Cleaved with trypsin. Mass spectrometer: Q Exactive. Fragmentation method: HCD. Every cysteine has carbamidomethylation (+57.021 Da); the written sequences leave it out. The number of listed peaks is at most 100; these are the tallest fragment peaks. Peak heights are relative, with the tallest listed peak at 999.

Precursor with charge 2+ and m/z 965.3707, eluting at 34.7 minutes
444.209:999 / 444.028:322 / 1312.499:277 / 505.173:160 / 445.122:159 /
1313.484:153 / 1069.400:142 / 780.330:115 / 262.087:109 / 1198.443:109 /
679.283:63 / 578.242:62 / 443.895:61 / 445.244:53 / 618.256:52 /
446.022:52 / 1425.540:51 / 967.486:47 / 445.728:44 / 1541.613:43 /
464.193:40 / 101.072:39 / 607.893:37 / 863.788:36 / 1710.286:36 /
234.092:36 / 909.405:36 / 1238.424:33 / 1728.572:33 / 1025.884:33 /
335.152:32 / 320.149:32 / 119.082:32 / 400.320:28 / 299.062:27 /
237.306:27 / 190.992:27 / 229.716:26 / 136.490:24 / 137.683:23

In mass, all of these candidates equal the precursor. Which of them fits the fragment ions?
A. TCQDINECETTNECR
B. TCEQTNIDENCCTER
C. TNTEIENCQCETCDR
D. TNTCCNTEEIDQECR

The answer is TCQDINECETTNECR, option A.

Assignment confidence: confident
Annotation: immonium Q at 101.072, a(2) at 234.092, b(2) at 262.087, y(2) at 335.152, y(3) at 464.193, b(4) at 505.173, y(4) at 578.242, b(5) at 618.256, y(5) at 679.283, y(6) at 780.330, y(8) at 1069.400, y(9) at 1198.443, y(10) at 1312.499